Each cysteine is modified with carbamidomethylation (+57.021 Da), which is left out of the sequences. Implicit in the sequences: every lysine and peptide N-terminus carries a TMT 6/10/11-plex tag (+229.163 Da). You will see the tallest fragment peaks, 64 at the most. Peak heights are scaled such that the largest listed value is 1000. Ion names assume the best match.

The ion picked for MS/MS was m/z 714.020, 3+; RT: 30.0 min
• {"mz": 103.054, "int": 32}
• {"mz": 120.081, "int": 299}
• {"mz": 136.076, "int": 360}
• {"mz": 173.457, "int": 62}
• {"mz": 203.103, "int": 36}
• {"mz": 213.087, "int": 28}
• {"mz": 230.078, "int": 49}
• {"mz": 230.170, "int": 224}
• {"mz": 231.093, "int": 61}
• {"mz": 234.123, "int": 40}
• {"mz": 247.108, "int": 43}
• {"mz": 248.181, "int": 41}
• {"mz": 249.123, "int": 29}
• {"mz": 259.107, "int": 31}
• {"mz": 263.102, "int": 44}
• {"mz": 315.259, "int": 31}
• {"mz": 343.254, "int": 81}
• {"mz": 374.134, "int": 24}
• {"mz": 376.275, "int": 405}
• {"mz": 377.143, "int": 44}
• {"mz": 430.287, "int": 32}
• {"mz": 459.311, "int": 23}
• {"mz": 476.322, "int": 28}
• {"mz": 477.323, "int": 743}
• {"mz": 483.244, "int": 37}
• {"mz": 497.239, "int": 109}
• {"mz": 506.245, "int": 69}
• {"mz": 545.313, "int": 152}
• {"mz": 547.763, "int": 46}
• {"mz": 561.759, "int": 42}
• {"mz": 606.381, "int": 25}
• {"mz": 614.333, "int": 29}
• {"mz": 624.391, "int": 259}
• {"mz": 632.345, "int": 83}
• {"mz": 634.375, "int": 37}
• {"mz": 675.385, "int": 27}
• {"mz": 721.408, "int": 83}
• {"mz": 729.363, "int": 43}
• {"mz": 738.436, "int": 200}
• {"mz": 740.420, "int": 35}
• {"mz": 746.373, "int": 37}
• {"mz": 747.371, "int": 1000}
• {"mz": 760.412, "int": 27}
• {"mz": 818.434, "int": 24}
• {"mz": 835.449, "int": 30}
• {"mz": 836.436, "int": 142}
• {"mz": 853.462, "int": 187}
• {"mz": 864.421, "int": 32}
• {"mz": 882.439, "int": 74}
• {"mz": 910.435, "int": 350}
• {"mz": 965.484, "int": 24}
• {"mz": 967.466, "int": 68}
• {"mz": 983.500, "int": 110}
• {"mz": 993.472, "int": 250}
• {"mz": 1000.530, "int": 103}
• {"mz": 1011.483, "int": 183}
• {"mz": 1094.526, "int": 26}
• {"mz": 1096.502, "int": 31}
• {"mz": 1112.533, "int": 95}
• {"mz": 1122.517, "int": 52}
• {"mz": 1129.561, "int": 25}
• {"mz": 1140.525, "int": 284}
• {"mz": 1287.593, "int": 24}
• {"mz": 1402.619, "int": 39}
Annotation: F immonium = 120.08, Y immonium = 136.08, internal DN = 230.08, cleaved tag = 230.17, internal FT = 249.12, internal FD = 263.10, a_1 = 315.26, b_1 = 343.25, y_1 = 376.28, internal FDN = 377.14, b_2 = 430.29, y_2-H2O = 459.31, y_2 = 477.32, b_3 = 545.31, y_3-H2O = 606.38, b_4-H2O = 614.33, y_3 = 624.39, b_4 = 632.35, y_4-NH3 = 721.41, b_5-H2O = 729.36, y_4 = 738.44, b_5 = 747.37, y_5-H2O = 835.45, y_5-NH3 = 836.44, y_5 = 853.46, a_6 = 882.44, b_6 = 910.44, y_6-NH3 = 983.50, b_7-H2O = 993.47, y_6 = 1000.53, b_7 = 1011.48, a_8 = 1112.53, b_8-H2O = 1122.52, y_7 = 1129.56, b_8 = 1140.53, b_9 = 1287.59, b_10 = 1402.62
Peptide matches:
1) ISDSDYTEFDNFTK | confident, 99%
Molecular formula: C90[13C]8H144N18[15N]2O33; Calculated monoisotopic mass: 2139.0414 Da; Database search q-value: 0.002; Observed mass: 2139.038 Da; Specificity: one end was not made by the enzyme; Residues whose order the peaks leave open: none

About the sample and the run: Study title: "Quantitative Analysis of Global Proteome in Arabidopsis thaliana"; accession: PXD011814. The biological material was derived from Arabidopsis thaliana. The peptides come from proteins digested with trypsin. Fragmentation was carried out by HCD, with Q Exactive as the instrument.